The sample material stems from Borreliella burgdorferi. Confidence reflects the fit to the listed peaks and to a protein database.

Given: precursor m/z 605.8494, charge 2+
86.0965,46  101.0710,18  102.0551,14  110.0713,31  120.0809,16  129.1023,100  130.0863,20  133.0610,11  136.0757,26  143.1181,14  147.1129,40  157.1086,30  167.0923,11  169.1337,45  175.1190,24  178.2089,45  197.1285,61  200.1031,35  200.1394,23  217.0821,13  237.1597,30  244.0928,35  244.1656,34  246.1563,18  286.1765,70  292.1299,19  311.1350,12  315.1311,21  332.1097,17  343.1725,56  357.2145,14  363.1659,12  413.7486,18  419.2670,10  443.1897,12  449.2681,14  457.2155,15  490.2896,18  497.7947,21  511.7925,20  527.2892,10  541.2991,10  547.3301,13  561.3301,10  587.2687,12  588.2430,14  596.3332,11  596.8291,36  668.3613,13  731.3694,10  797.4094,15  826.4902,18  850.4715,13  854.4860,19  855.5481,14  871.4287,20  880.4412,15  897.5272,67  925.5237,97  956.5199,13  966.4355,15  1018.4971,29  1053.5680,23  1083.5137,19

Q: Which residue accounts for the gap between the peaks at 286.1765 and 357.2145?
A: The spacing comes out at 71.0380. That corresponds to alanine (A), residue mass 71.0371.

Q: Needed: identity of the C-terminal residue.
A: A, that is, alanine.

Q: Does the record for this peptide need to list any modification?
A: Yes, list deamidation on N3.

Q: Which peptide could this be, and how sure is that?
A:
1. RAN[Deamidated]NKVGLAPVA: 95%
2. RANN[Deamidated]KVGLAPVA: 5%
Localization is not certain.

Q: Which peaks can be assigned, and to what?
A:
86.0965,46[Imm-L/I]  101.0710,18[none]  102.0551,14[none]  110.0713,31[none]  120.0809,16[none]  129.1023,100[none]  130.0863,20[none]  133.0610,11[none]  136.0757,26[none]  143.1181,14[none]  147.1129,40[none]  157.1086,30[none]  167.0923,11[none]  169.1337,45[none]  175.1190,24[none]  178.2089,45[none]  197.1285,61[none]  200.1031,35[none]  200.1394,23[none]  217.0821,13[none]  237.1597,30[none]  244.0928,35[none]  244.1656,34[none]  246.1563,18[none]  286.1765,70[y_3]  292.1299,19[none]  311.1350,12[none]  315.1311,21[none]  332.1097,17[none]  343.1725,56[b_3]  357.2145,14[y_4]  363.1659,12[none]  413.7486,18[none]  419.2670,10[none]  443.1897,12[none]  449.2681,14[none]  457.2155,15[b_4]  490.2896,18[none]  497.7947,21[none]  511.7925,20[b_10++]  527.2892,10[none]  541.2991,10[none]  547.3301,13[none]  561.3301,10[b_11++]  587.2687,12[none]  588.2430,14[none]  596.3332,11[none]  596.8291,36[none]  668.3613,13[none]  731.3694,10[none]  797.4094,15[none]  826.4902,18[a_8]  850.4715,13[none]  854.4860,19[b_8]  855.5481,14[none]  871.4287,20[none]  880.4412,15[none]  897.5272,67[a_9]  925.5237,97[b_9]  956.5199,13[none]  966.4355,15[none]  1018.4971,29[none]  1053.5680,23[none]  1083.5137,19[none]

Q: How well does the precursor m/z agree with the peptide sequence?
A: Error +1.1 ppm vs. calculated m/z 605.8488.

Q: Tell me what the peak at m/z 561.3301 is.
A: The identity of the m/z 561.3301 peak is b_11++: the first 11 residues (RANNKVGLAPV), charge 2+.

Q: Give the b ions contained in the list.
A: b3, b4, b8, b9, b10 and b11.